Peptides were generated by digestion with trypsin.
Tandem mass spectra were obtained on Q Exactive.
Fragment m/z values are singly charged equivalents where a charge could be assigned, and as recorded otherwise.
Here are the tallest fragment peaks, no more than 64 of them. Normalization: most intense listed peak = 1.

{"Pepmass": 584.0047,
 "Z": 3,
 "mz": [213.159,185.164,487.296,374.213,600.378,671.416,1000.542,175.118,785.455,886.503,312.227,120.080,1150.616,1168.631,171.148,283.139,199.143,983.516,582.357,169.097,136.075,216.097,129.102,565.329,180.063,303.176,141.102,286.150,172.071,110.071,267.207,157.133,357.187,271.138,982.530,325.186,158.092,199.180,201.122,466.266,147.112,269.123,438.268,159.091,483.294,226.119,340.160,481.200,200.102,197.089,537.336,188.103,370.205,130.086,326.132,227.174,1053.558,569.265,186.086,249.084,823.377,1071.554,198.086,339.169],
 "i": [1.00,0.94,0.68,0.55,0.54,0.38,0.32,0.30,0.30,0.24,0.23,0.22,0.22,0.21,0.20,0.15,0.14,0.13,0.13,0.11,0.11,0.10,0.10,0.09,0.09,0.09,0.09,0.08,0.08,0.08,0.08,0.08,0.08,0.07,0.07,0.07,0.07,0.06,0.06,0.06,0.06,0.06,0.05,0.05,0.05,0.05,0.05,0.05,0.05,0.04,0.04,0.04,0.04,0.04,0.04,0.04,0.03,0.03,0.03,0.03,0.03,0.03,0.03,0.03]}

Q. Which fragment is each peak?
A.
  175.118 y1 +R
  303.176 y2 +Q
  374.213 y3 +A
  487.296 y4 +I
  600.378 y5 +L
  671.416 y6 +A
  785.455 y7 +N
  886.503 y8 +T
  1000.542 y9 +N
  1168.631 y11 +PA
  213.159 b2 +VL
  312.227 b3 +V
  582.357 b6 +VGN
  1150.616 b12
  158.092 y1-NH3
  286.150 y2-NH3
  357.187 y3-NH3
  982.530 y9-H2O
  983.516 y9-NH3
  565.329 b6-NH3
  185.164 a2
  141.102 int. PA-CO
  169.097 int. PA
  171.148 int. VV-CO
  172.071 int. GN
  186.086 int. AN
  188.103 int. NT-CO
  198.086 int. NT-H2O
  199.143 int. VV
  199.180 int. LI-CO
  200.102 int. AQ
  216.097 int. NT
  227.174 int. LI
  269.123 int. GNP
  271.138 int. VGN
  283.139 int. NPA
  340.160 int. GNPA
  370.205 int. VVGN
  569.265 int. PANTNA

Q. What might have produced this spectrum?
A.
1. VLVVGNPANTNALIAQR (99%)

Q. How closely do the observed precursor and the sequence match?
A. The mass error is +1.5 ppm, as the calculated m/z is 584.0038.

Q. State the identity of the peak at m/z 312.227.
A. Ion: b3. m/z: 312.227. Corresponds to the first 3 residues (VLV), charge 1+.